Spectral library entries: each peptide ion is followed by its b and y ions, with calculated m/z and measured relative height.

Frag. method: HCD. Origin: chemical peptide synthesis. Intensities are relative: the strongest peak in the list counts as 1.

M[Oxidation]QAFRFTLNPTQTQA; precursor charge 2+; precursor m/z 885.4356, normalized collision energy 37
218.11 0.321 <y2>
276.10 0.300 <b2>
319.16 0.300 <y3>
347.14 0.244 <b3>
447.22 0.068 <y4>
449.72 0.162 <b7++>
494.21 0.034 <b4>
506.26 0.073 <b8++>
548.27 0.025 <y5>
563.28 0.207 <b9++>
611.81 0.032 <b10++>
645.32 0.239 <y6>
650.31 0.116 <b5>
759.36 0.021 <y7>
797.38 0.067 <b6>
898.42 0.206 <b7>
1011.51 0.333 <b8>
1125.55 1.000 <b9>
1276.66 0.108 <y11>
1323.65 0.073 <b11>
1423.73 0.089 <y12>
1451.71 0.047 <b12>
1494.77 0.033 <y13>

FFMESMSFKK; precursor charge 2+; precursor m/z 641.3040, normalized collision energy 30
147.11 0.355 <y1>
275.21 0.130 <y2>
295.14 0.883 <b2>
422.28 0.038 <y3>
426.18 0.081 <b3>
494.24 0.314 <y8++>
509.31 0.150 <y4>
567.77 0.373 <y9++>
640.35 0.160 <y5>
727.38 0.400 <y6>
856.42 0.507 <y7>
987.46 1.000 <y8>
1134.53 0.130 <y9>

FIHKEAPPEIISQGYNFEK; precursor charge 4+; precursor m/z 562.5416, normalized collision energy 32
147.11 0.158 <y1>
261.16 0.062 <b2>
276.16 0.076 <y2>
328.18 0.017 <b5++>
350.67 0.031 <y5++>
363.70 0.033 <b6++>
388.21 0.021 <b10+++>
398.22 0.077 <b3>
412.23 0.107 <b7++>
423.22 0.150 <y3>
443.21 0.022 <y7++>
460.75 0.059 <b8++>
525.27 0.714 <b9++>
537.27 0.305 <y4>
543.27 0.040 <y9++>
581.82 1.000 <b10++>
638.36 0.173 <b11++>
655.36 0.064 <b5>
681.87 0.077 <b12++>
700.33 0.154 <y5>
726.39 0.179 <b6>
757.35 0.626 <y6>
774.41 0.061 <b14++>
885.41 0.082 <y7>
972.44 0.234 <y8>
1049.54 0.159 <b9>
1050.54 0.071 <y18++>
1162.63 0.076 <b10>

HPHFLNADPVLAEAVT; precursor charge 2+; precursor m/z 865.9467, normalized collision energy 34
110.07 0.052 <immonium H>
120.07 0.016 <y1>
219.13 0.052 <y2>
235.12 0.222 <b2>
372.18 0.014 <b3>
466.72 0.536 <b8++>
515.25 1.000 <b9++>
519.25 0.021 <b4>
564.78 0.613 <b10++>
621.32 0.392 <b11++>
632.33 0.025 <b5>
656.84 0.255 <b12++>
721.36 0.073 <b13++>
746.37 0.020 <b6>
756.88 0.026 <b14++>
817.41 0.055 <b7>
932.44 0.455 <b8>
1029.49 0.031 <b9>
1128.56 0.277 <b10>
1241.64 0.050 <b11>
1312.68 0.019 <b12>
1512.76 0.009 <b14>

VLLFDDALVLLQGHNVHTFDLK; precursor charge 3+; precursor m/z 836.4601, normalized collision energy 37
147.11 0.082 <y1>
213.16 1.000 <b2>
260.20 0.171 <y2>
326.24 0.193 <b3>
375.22 0.055 <y3>
522.29 0.059 <y4>
584.30 0.053 <y10++>
623.34 0.132 <y5>
760.40 0.146 <y6>
761.41 0.091 <y13++>
774.40 0.057 <b7>
810.95 0.051 <y14++>
859.47 0.059 <y7>
973.51 0.086 <y8>
1110.57 0.047 <y9>
1167.59 0.186 <y10>
1295.65 0.084 <y11>
1408.73 0.162 <y12>
1521.82 0.145 <y13>
1620.89 0.048 <y14>

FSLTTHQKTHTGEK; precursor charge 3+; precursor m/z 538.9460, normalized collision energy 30
147.11 0.044 <y1>
235.11 0.210 <b2>
276.16 0.013 <y2>
286.15 0.006 <y5++>
333.18 0.049 <y3>
336.67 0.008 <y6++>
348.19 0.007 <b3>
400.72 0.007 <y7++>
434.22 0.083 <y4>
449.24 0.014 <b4>
464.75 0.011 <y8++>
472.25 0.006 <b8++>
522.78 0.004 <b9++>
533.28 0.254 <y9++>
571.28 0.047 <y5>
583.80 0.183 <y10++>
591.31 0.008 <b10++>
634.32 0.487 <y11++>
641.83 0.005 <b11++>
670.34 0.041 <b12++>
672.33 0.069 <y6>
687.35 0.009 <b6>
690.87 0.798 <y12++>
734.38 1.000 <y13++>
800.43 0.056 <y7>
815.40 0.005 <b7>
928.48 0.059 <y8>
1065.54 0.024 <y9>
1166.59 0.012 <y10>
1267.64 0.005 <y11>

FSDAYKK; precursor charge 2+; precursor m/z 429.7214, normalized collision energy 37
147.11 0.685 <y1>
235.11 0.227 <b2>
275.21 1.000 <y2>
350.13 0.243 <b3>
421.17 0.024 <b4>
438.27 0.366 <y3>
509.31 0.445 <y4>
624.34 0.325 <y5>
711.37 0.617 <y6>

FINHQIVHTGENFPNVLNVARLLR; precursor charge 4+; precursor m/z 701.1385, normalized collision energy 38
175.12 0.510 <y1>
261.16 0.228 <b2>
288.20 0.056 <y2>
375.20 0.063 <b3>
401.29 0.065 <y3>
422.27 0.045 <y11+++>
495.27 0.084 <b8++>
512.26 0.093 <b4>
527.35 0.086 <y9++>
584.37 0.082 <y10++>
632.90 1.000 <y11++>
640.32 0.238 <b5>
650.69 0.068 <y17+++>
692.35 0.047 <b18+++>
695.85 0.088 <b12++>
706.43 0.250 <y12++>
753.40 0.241 <b6>
763.45 0.326 <y13++>
827.97 0.125 <y14++>
852.47 0.215 <b7>
856.48 0.611 <y15++>
876.48 0.061 <b23+++>
885.49 0.058 <y23+++>
907.01 0.566 <y16++>
975.54 0.225 <y17++>
1025.07 0.199 <y18++>
1081.61 0.134 <y19++>

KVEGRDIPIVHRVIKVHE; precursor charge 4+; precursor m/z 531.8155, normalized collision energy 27
148.06 0.295 <y1>
228.17 0.033 <b2>
285.12 0.129 <y2>
343.19 0.105 <b6++>
357.21 0.027 <b3>
384.19 0.025 <y3>
399.73 0.055 <b7++>
442.94 0.112 <y11+++>
448.25 0.022 <b8++>
504.80 0.026 <b9++>
512.28 0.025 <y4>
558.84 0.056 <y9++>
581.02 0.040 <b15+++>
590.02 0.102 <y15+++>
614.05 0.052 <b16+++>
633.03 0.579 <y16+++>
659.73 0.148 <b17+++>
663.90 0.164 <y11++>
666.05 1.000 <y17+++>
685.36 0.030 <b6>
720.45 0.051 <y12++>

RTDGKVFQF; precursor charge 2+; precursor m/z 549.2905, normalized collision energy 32
166.09 0.349 <y1>
258.16 0.214 <b2>
294.14 0.308 <y2>
329.19 0.080 <b6++>
373.18 1.000 <b3>
402.72 0.168 <b7++>
430.20 0.149 <b4>
441.21 0.122 <y3>
466.75 0.319 <b8++>
540.28 0.192 <y4>
558.30 0.444 <b5>
657.37 0.626 <b6>
725.40 0.253 <y6>
804.44 0.729 <b7>
840.43 0.098 <y7>
932.49 0.055 <b8>

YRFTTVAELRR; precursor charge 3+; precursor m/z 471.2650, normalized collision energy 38
166.11 0.024 <y2++>
175.12 0.882 <y1>
222.66 1.000 <y3++>
284.65 0.019 <b4++>
287.18 0.048 <y4++>
320.17 0.189 <b2>
322.70 0.136 <y5++>
331.22 0.048 <y2>
335.17 0.014 <b5++>
372.23 0.090 <y6++>
422.75 0.123 <y7++>
444.30 0.107 <y3>
467.24 0.063 <b3>
473.28 0.254 <y8++>
546.81 0.544 <y9++>
568.29 0.168 <b4>
573.35 0.090 <y4>
619.34 0.063 <b10++>
644.38 0.159 <y5>
669.34 0.390 <b5>
743.45 0.036 <y6>
768.40 0.124 <b6>
839.44 0.074 <b7>
844.50 0.021 <y7>
945.55 0.012 <y8>
968.48 0.128 <b8>
1081.57 0.007 <b9>

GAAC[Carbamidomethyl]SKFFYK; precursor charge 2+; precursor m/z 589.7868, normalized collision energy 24
129.07 0.116 <b2>
147.11 0.350 <y1>
200.10 0.131 <b3>
310.18 0.274 <y2>
360.13 0.069 <b4>
447.17 0.067 <b5>
457.24 0.097 <y3>
490.24 0.404 <y7++>
525.76 1.000 <y8++>
561.28 0.193 <y9++>
575.26 0.066 <b6>
604.31 0.211 <y4>
722.33 0.154 <b7>
732.41 0.059 <y5>
819.44 0.438 <y6>
869.40 0.300 <b8>
979.47 0.372 <y7>
1032.46 0.412 <b9>
1050.51 0.247 <y8>